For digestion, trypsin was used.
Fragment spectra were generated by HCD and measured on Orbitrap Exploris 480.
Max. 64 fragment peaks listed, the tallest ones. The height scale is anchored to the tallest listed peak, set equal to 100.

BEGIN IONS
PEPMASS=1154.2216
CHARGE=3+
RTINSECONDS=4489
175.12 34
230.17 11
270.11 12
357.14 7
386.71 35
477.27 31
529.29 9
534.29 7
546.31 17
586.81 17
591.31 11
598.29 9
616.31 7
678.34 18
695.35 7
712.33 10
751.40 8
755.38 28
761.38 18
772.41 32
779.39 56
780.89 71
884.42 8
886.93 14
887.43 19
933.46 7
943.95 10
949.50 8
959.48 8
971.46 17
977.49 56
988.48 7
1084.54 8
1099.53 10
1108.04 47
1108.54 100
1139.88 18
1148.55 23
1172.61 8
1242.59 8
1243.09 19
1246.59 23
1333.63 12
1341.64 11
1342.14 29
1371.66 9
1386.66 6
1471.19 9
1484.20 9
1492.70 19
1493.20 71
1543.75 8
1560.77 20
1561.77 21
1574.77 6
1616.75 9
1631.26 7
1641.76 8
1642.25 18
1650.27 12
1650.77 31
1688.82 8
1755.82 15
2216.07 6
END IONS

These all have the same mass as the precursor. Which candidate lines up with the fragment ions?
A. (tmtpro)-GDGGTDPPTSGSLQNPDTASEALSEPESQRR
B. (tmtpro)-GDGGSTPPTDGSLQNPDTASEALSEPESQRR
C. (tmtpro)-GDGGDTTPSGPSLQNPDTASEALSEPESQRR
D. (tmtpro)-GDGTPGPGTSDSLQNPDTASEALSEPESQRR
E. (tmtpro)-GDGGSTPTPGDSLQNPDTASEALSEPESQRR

(tmtpro)-GDGGSTPTPGDSLQNPDTASEALSEPESQRR, option E.

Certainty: 0.99
Peak labels: {"175.12": "y1+", "270.11": "int(PGD)", "357.14": "int(PGDS)", "386.71": "y6++", "477.27": "b2+", "529.29": "y4-NH3+", "534.29": "b3+", "546.31": "y4+", "586.81": "y10++", "591.31": "b4+", "598.29": "int(PGDSLQ)", "678.34": "b5+", "751.40": "a6+", "755.38": "y6-NH3+", "761.38": "b6-H2O+", "772.41": "y6+", "779.39": "b6+", "780.89": "y14++", "884.42": "y7-NH3+", "886.93": "y16++", "887.43": "y16++ isotope", "943.95": "y17++", "949.50": "a8+", "959.48": "b8-H2O+", "971.46": "y8-NH3+", "977.49": "b8+", "988.48": "y8+", "1084.54": "y9-NH3+", "1099.53": "y20-NH3++", "1108.04": "y20++", "1108.54": "y20++ isotope", "1148.55": "precursor-NH3+++", "1172.61": "y10+", "1242.59": "y23++", "1243.09": "y23++ isotope", "1246.59": "b11+", "1333.63": "b12+", "1341.64": "y25++", "1342.14": "y25++ isotope", "1371.66": "y12-NH3+", "1484.20": "y29-NH3++", "1492.70": "y29++", "1543.75": "y14-NH3+", "1560.77": "y14+", "1561.77": "y14+ isotope", "1574.77": "b14+", "1688.82": "b15+", "1755.82": "y16-NH3+"}